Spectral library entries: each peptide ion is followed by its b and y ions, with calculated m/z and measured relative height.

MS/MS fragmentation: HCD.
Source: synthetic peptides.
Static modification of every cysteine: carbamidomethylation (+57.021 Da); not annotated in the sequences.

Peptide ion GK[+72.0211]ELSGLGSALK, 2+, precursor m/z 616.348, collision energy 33
147.113 = 10% y1, 258.145 = 100% b2, 260.197 = 10% y2, 331.234 = 9% y3, 387.187 = 62% b3, 418.266 = 11% y4, 475.287 = 23% y5, 500.271 = 4% b4,
587.304 = 3% b5, 588.372 = 7% y6, 644.325 = 6% b6, 645.393 = 37% y7, 732.425 = 81% y8, 845.509 = 65% y9, 974.552 = 92% y10

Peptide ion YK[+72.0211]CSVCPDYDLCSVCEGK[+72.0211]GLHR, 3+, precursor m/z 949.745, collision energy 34
175.119 = 100% y1, 312.178 = 30% y2, 364.187 = 97% b2, 425.262 = 10% y3, 482.283 = 54% y4, 739.421 = 60% y6, 868.464 = 43% y7, 1602.736 = 19% y13

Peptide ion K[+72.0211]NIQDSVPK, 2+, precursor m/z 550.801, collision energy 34
147.113 = 46% y1, 244.166 = 8% y2, 315.166 = 6% b2, 343.234 = 6% y3, 428.250 = 49% b3, 545.293 = 100% y5, 673.352 = 28% y6, 758.368 = 62% b6,
954.489 = 14% b8

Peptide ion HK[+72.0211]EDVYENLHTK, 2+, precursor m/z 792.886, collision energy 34
147.113 = 13% y1, 248.160 = 20% y2, 338.182 = 100% b2, 385.219 = 52% y3, 467.225 = 10% b3, 498.303 = 8% y4, 582.252 = 24% b4, 600.780 = 4% b9^2,
612.346 = 15% y5, 669.310 = 12% b10^2, 681.320 = 26% b5, 719.833 = 8% b11^2, 741.389 = 9% y6, 844.384 = 16% b6, 904.452 = 23% y7, 973.426 = 22% b7,
1003.521 = 12% y8, 1087.469 = 31% b8, 1118.548 = 19% y9, 1200.553 = 51% b9, 1247.590 = 49% y10, 1447.706 = 26% y11

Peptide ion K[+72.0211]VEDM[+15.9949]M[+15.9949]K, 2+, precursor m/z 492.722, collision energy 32
147.113 = 9% y1, 294.148 = 9% y2, 300.192 = 43% b2, 346.152 = 2% b5^2, 392.664 = 1% y6^2, 429.234 = 18% b3, 441.184 = 13% y3, 544.261 = 6% b4,
556.211 = 20% y4, 685.253 = 100% y5, 691.297 = 3% b5, 784.322 = 31% y6, 838.332 = 1% b6